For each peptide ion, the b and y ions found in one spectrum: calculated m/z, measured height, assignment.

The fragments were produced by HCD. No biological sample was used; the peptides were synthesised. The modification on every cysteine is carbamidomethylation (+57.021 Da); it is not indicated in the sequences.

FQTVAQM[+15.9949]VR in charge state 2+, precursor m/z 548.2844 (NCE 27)
175.119	4	y1
274.187	3	y2
276.134	58	b2
310.663	1	y5++
377.182	14	b3
410.721	1	y7++
421.223	5	y3
474.750	3	y8++
476.250	1	b4
547.287	1	b5
549.281	14	y4
620.318	47	y5
675.346	1	b6
719.387	30	y6
820.435	100	y7
822.381	1	b7
948.493	1	y8

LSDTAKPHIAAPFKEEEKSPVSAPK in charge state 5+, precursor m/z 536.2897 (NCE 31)
147.113	17	y1
201.123	100	b2
244.166	83	y2
299.682	49	y6++
315.203	13	y3
316.150	21	b3
343.198	12	y7++
402.235	50	y4
407.245	6	y8++
417.198	5	b4
425.725	14	b8++
443.573	5	y12+++
471.766	10	y9++
482.267	5	b9++
501.303	16	y5
517.785	7	b10++
524.947	28	y14+++
536.288	87	y10++
536.291	87	b15+++
548.626	11	y15+++
553.304	16	b11++
572.305	17	y16+++
598.356	65	y6
600.809	13	y11++
610.000	15	y17+++
616.330	46	b6
622.320	12	b17+++
655.686	6	y18+++
664.856	17	y12++
675.364	8	b13++
685.388	32	y7
688.037	37	y19+++
694.029	7	b19+++
730.735	9	y20+++
738.391	11	y13++
754.414	25	y21+++
786.917	72	y14++
788.413	19	b22+++
813.483	6	y8
822.436	32	y15++
850.442	9	b8
857.954	52	y16++
914.496	18	y17++
1031.552	6	y19++
1071.568	5	y10

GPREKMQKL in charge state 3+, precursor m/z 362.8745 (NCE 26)
132.102	52	y1
260.152	26	y4++
260.197	31	y2
284.664	28	b5++
350.184	35	b6++
388.255	36	y3
440.225	39	b4
478.261	100	b8++
519.296	35	y4
568.320	62	b5
827.419	31	b7

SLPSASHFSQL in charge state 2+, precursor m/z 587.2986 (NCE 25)
132.102	1	y1
201.123	7	b2
260.160	1	y2
298.176	1	b3
347.193	1	y3
385.208	1	b4
456.245	1	b5
487.241	100	y9++
494.261	1	y4
521.751	1	b10++
543.783	1	y10++
631.320	1	y5
680.336	1	b7
718.352	1	y6
789.389	2	y7
827.405	1	b8
876.421	5	y8
914.437	1	b9
973.474	21	y9
1042.495	1	b10

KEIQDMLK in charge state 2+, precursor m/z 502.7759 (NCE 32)
147.113	100	y1
250.147	1	b4++
258.145	14	b2
260.197	38	y2
307.661	4	b5++
317.665	1	y5++
371.229	14	b3
373.181	1	b6++
374.207	2	y6++
391.237	52	y3
499.287	6	b4
506.264	35	y4
614.314	46	b5
634.323	37	y5
745.355	29	b6
747.407	99	y6
858.439	31	b7
876.450	100	y7

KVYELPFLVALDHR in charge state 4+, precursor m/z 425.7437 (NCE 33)
156.593	4	y2++
175.119	19	y1
214.106	2	y3++
228.171	3	b2
260.642	1	b4++
270.648	6	y4++
306.167	13	y5++
312.178	100	y2
355.701	15	y6++
356.538	25	y9+++
365.710	1	b6++
391.234	7	b3
412.243	9	y7++
427.205	19	y3
485.777	10	y8++
520.277	38	b4
534.303	9	y9++
540.289	19	y4
611.326	55	y5
633.361	27	b5
710.394	34	y6
730.413	1	b6
823.478	16	y7
877.482	2	b7
970.547	6	y8
990.566	1	b8

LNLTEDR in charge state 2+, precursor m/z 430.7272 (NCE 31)
175.119	39	y1
228.134	64	b2
260.622	1	y4++
290.146	34	y2
317.164	1	y5++
341.218	3	b3
374.185	1	y6++
419.188	41	y3
442.266	1	b4
520.236	81	y4
633.320	100	y5
747.363	62	y6

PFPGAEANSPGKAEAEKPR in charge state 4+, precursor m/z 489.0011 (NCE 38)
175.119	17	y1
245.128	40	b2
272.172	42	y2
300.677	8	y5++
342.181	4	b3
361.537	24	y10+++
390.547	4	y11+++
399.203	7	b4
400.267	38	y3
400.717	9	y7++
464.764	20	y8++
470.240	15	b5
493.275	33	y9++
529.309	20	y4
541.801	100	y10++
570.292	33	y17+++
585.317	30	y11++
599.282	18	b6
600.346	46	y5
642.339	18	y12++
670.320	10	b7
677.857	23	y13++
729.389	43	y6
742.379	15	y14++
777.365	7	b16++
777.897	13	y15++
800.426	82	y7
806.408	39	y16++
928.521	8	y8
985.543	22	y9
1082.595	32	y10
1169.627	6	y11

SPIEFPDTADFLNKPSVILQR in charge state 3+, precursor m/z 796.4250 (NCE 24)
175.119	1	y1
185.092	10	b2
298.176	12	b3
406.753	2	y7++
416.262	1	y3
427.219	27	b4
470.801	2	y8++
527.822	1	y9++
529.346	1	y4
574.287	24	b5
584.364	1	y10++
628.414	1	y5
657.898	6	y11++
671.340	1	b6
715.446	1	y6
750.930	1	y13++
786.367	1	b7
801.454	5	y14++
812.499	21	y7
858.968	3	y15++
907.494	100	y16++
940.594	2	y8
981.028	58	y17++
1045.549	41	y18++
1054.637	4	y9
1073.479	3	b10
1102.092	14	y19++
1107.078	1	b20++
1167.721	1	y10
1220.547	1	b11
1314.789	1	y11
1333.631	1	b12
1447.674	1	b13

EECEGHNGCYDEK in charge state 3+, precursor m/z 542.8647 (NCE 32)
147.113	45	y1
259.092	25	b2
276.155	98	y2
277.626	2	y4++
357.642	3	y5++
391.182	24	y3
511.703	41	y8++
540.214	94	y9++
554.246	34	y4
604.735	51	y10++
684.751	100	y11++
714.276	12	y5
749.272	7	y12++
771.298	39	y6
885.341	59	y7
1022.400	5	y8
1079.421	11	y9
1208.464	2	y10

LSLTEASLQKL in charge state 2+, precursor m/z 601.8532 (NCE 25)
132.102	7	y1
201.123	43	b2
260.197	46	y2
314.207	7	b3
388.255	7	y3
415.255	18	b4
501.340	11	y4
501.795	31	y9++
536.306	14	b10++
544.298	9	b5
545.311	9	y10++
588.372	32	y5
615.335	9	b6
659.409	42	y6
702.367	4	b7
788.451	49	y7
815.451	6	b8
889.499	100	y8
943.509	31	b9
1002.583	52	y9
1071.604	12	b10
1089.615	42	y10

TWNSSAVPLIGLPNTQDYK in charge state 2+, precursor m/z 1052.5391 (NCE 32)
147.113	2	y1
288.134	22	b2
310.176	5	y2
402.177	8	b3
425.203	3	y3
489.209	5	b4
553.262	4	y4
576.241	2	b5
647.278	7	b6
654.309	7	y5
679.869	1	y12++
746.347	6	b7
768.352	2	y6
843.400	1	b8
865.405	100	y7
978.489	7	y8
1035.510	37	y9
1069.568	1	b10
1148.595	12	y10
1261.679	3	y11
1358.731	91	y12
1457.800	8	y13
1528.837	3	y14
1615.869	2	y15
1702.901	1	y16

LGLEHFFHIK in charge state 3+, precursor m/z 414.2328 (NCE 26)
147.113	15	y1
171.113	9	b2
260.197	7	y2
397.256	2	y3
414.729	25	y6++
479.251	10	y7++
491.251	4	b8++
535.793	12	y8++
544.324	4	y4
564.303	100	y9++
691.393	7	y5
828.452	3	y6
981.494	4	b8

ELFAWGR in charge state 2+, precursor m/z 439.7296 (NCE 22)
175.119	3	y1
232.140	62	y2
243.134	30	b2
245.132	4	y4++
318.666	47	y5++
375.208	3	y6++
390.202	5	b3
418.220	99	y3
461.239	1	b4
489.257	88	y4
636.325	100	y5
647.319	1	b5
749.409	2	y6